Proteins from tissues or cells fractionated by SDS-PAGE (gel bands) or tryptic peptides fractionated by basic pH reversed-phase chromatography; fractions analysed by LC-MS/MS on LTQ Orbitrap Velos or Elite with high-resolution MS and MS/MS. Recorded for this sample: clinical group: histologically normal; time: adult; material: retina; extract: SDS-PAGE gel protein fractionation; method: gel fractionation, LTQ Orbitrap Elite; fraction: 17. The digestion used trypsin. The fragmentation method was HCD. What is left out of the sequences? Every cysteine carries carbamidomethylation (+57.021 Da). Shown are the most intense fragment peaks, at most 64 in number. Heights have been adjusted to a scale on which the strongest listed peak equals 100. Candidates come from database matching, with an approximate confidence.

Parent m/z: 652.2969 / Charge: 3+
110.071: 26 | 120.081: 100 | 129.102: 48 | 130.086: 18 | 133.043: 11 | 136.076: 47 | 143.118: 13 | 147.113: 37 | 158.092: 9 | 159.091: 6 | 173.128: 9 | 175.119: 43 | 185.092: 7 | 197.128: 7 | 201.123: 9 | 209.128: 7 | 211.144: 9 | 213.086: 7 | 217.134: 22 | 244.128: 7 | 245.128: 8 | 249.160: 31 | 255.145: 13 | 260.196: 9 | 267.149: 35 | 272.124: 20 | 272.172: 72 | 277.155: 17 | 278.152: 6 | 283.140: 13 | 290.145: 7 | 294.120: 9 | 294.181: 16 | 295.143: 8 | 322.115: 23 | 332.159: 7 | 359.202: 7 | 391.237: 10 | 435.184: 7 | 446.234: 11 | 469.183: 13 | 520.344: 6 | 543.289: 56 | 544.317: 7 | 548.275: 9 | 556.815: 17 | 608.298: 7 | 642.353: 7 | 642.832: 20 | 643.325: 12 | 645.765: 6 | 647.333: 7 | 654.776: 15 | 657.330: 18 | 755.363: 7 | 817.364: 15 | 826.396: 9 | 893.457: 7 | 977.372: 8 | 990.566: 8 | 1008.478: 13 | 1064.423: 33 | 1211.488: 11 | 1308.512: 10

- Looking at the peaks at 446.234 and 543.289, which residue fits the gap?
  The distance between the peaks is 97.055, which fits the residue mass of proline (P), 97.053.

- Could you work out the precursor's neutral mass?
  M = (m/z − 1.00728) × 3 = 1953.869 Da.

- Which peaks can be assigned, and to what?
  120.081 = Imm-F, 133.043 = Imm-C(cam), 136.076 = Imm-Y, 158.092 = y1-NH3, 175.119 = y1, 185.092 = PS internal, 197.128 = VP internal, 217.134 = PF-CO internal, 245.128 = PF internal, 249.160 = a2, 255.145 = y2-NH3, 272.124 = VDG internal, 272.172 = y2, 277.155 = b2, 332.159 = PFS internal, 359.202 = y3, 446.234 = y4, 543.289 = y5, 548.275 = b5, 645.765 = y11-H2O++, 647.333 = b6, 654.776 = y11++, 657.330 = y6, 817.364 = y7, 1064.423 = y9, 1211.488 = y10

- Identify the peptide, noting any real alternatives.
  YLVDGVPFSCCNPSSPR
Probability correct: 0.99

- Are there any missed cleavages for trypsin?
  Missed sites: 0.

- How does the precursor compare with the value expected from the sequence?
  The calculated m/z is 652.2977, so the error is -1.3 ppm.

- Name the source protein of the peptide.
  Peripherin-2 (PRPH2, P23942), residues 204 to 220.